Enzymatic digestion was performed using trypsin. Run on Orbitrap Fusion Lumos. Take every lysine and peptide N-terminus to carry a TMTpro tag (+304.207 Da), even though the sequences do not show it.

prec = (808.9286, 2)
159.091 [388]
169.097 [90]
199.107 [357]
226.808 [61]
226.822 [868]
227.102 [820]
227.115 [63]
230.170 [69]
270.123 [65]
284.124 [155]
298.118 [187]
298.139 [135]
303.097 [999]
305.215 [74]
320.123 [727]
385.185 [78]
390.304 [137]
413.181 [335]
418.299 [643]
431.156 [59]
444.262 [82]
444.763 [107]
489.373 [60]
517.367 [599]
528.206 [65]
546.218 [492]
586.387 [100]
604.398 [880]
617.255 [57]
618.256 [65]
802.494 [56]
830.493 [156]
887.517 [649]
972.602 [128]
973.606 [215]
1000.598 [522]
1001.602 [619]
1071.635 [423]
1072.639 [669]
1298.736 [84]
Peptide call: LVSPEGLAPEWD [very strong]
Molecular formula: C68[13C]7H114N14[15N]2O23 | Monoisotopic mass: 1615.8418 Da | Precursor mass error: +0.5 ppm | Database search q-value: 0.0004 | Neutral mass: 1615.843 Da | Order taken from the database: P4-E5, P9-E10, W11-D12
Annotated peaks: 604.398 b3, 227.102 internal-PE, 320.123 y2, 887.517 b6, 418.299 b1, 1001.602 b7 isotope, 517.367 b2, 1000.598 b7, 546.218 y4, 1071.635 b8, 159.091 imm W, 199.107 internal-PE-CO, 413.181 internal-PEW, 830.493 b5, 284.124 internal-PEG, 390.304 a1, 298.139 internal-APE, 972.602 a7, 586.387 b3-H2O, 169.097 internal-AP, 305.215 tag ion, 528.206 y4-H2O, 489.373 a2, 431.156 y3-H2O, 617.255 y5, 802.494 a5